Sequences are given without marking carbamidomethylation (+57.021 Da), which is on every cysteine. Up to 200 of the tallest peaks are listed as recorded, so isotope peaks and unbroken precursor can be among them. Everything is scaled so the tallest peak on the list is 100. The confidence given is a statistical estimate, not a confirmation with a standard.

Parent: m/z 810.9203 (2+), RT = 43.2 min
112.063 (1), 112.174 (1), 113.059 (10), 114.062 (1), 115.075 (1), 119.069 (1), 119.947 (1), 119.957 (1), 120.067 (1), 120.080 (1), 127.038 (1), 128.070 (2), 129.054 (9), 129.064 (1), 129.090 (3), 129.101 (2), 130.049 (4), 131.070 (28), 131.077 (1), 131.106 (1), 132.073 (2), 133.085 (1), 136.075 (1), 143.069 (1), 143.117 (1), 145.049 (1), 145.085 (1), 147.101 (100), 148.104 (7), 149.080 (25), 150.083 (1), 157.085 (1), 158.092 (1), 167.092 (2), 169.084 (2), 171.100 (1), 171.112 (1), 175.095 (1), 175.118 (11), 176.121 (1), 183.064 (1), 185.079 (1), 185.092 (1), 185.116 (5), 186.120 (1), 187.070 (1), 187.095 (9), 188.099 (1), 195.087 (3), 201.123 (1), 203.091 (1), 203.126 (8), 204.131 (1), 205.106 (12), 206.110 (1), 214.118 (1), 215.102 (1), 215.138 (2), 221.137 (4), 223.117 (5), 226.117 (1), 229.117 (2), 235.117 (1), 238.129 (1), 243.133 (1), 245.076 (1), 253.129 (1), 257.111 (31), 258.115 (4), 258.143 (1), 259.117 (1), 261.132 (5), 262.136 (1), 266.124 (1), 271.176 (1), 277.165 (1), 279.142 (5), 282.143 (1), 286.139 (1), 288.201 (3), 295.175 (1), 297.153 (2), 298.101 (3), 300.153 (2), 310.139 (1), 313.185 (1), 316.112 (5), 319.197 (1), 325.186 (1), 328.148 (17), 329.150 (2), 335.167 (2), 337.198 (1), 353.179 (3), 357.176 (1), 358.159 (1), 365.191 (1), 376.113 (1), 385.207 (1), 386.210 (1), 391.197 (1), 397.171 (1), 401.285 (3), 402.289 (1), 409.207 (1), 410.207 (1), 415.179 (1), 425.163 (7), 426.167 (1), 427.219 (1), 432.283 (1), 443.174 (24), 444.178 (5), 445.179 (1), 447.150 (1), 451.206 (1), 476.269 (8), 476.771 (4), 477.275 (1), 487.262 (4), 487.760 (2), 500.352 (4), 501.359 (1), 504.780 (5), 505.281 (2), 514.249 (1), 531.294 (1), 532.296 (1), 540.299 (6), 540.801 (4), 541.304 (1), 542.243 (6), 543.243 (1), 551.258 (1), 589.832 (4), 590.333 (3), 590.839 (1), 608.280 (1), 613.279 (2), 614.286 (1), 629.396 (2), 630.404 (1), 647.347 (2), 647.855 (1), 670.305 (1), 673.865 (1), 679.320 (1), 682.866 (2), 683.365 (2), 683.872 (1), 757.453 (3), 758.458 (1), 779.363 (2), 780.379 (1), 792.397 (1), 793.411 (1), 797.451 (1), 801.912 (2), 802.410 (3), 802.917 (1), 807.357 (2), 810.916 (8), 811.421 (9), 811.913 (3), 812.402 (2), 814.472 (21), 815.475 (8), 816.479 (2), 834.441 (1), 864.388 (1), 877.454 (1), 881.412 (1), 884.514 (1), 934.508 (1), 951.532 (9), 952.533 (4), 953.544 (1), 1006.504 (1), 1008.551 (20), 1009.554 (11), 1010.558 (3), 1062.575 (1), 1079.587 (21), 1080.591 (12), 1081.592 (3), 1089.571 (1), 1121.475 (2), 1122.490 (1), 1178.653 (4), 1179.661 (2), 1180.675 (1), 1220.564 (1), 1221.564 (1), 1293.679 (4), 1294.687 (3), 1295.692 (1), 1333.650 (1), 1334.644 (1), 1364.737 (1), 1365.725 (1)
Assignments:
- b(2), 257.111
- b(4), 443.174
- y(10), 1079.587
- y(7), 814.472
- y(9), 1008.551
- b(3), 328.148
- y(10) 13C, 1080.591
- y(9) 13C, 1009.554
- y(1), 175.118
- prec 2+ 13C, 811.421
- y(8), 951.532
- prec 2+, 810.916
- y(7) 13C, 815.475
- y(8) 2+, 476.269
- b(4)-H2O, 425.163
- b(5), 542.243
- y(10) 2+, 540.299
- y(9) 2+, 504.780
- internal-EAD, 316.112
- b(4) 13C, 444.178
- y(4), 500.352
- y(8) 13C, 952.533
- y(11), 1178.653
- y(11) 2+, 589.832
- y(12), 1293.679
- b(2) 13C, 258.115
- y(8) 2+ 13C, 476.771
- y(10) 2+ 13C, 540.801
- y(10) 13C2, 1081.592
- internal-EAD-H2O, 298.101
- y(2), 288.201
- y(3), 401.285
- internal-GH, 195.087
- y(6), 757.453
- y(9) 13C2, 1010.558
- y(12) 13C, 1294.687
- prec-NH3 2+, 802.410
- y(11) 2+ 13C, 590.333
- prec-H2O 2+, 801.912
- y(9) 2+ 13C, 505.281
- y(11) 13C, 1179.661
- y(5), 629.396
- b(6), 613.279
- internal-GH-CO, 167.092
- a(3), 300.153
- y(7) 13C2, 816.479
- a(2), 229.117
- b(3) 13C, 329.150
- b(8), 807.357
- y(13) 2+, 682.866
- y(13) 2+ 13C, 683.365
- y(12) 2+, 647.347
- a(8), 779.363
- b(11), 1121.475
- b(1), 128.070
- b(4)-H2O 13C, 426.167
- y(10) 2+ 13C2, 541.304
- a(5), 514.249
- b(5) 13C, 543.243
- internal-ADV, 286.139
- y(4) 13C, 501.359
- internal-AGH, 266.124
- y(12) 2+ 13C, 647.855
- y(2)-NH3, 271.176
- y(6) 13C, 758.458
- y(8) 2+ 13C2, 477.275
- y(10)-H2O 2+, 531.294
- y(11) 2+ 13C2, 590.839
- internal-VA-CO, 143.117
- y(5) 13C, 630.404
- y(1)-NH3, 158.092
- y(8) 13C2, 953.544
- internal-AD, 187.070
- b(3)-H2O, 310.139
- b(4) 13C2, 445.179
- y(12) 13C2, 1295.692
- internal-VA, 171.112
- y(7)-NH3, 797.451
- b(2) 13C2, 259.117
- a(4), 415.179
- y(3) 13C, 402.289
- internal-DV, 215.102
- b(6) 13C, 614.286
- internal-AG, 129.064
- internal-VAGH, 365.191
- b(7), 670.305
- prec-NH3 2+ 13C, 802.917
- y(1) 13C, 176.121
- internal-QEV, 357.176
- y(8)-NH3, 934.508
- y(13) 2+ 13C2, 683.872
Candidates, best first:
  (+27.99)-VEADVAGHGQEVLIR [0.85]
  anything else [0.15]
Elemental formula: C69H113N21O24
Error: -0.4 ppm
Share of listed intensity explained: 53%
Measured neutral mass: 1619.826 Da

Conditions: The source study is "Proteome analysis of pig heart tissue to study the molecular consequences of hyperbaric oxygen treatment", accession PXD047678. Biological source: Sus scrofa domesticus. The sample: material: heart tissue (left ventricle); treatment: control (normobaric ventilation); extract: Triton X-100 insoluble pellet (myofilaments). The enzyme used for digestion was trypsin. MS instrument: Q Exactive | fragmentation: HCD.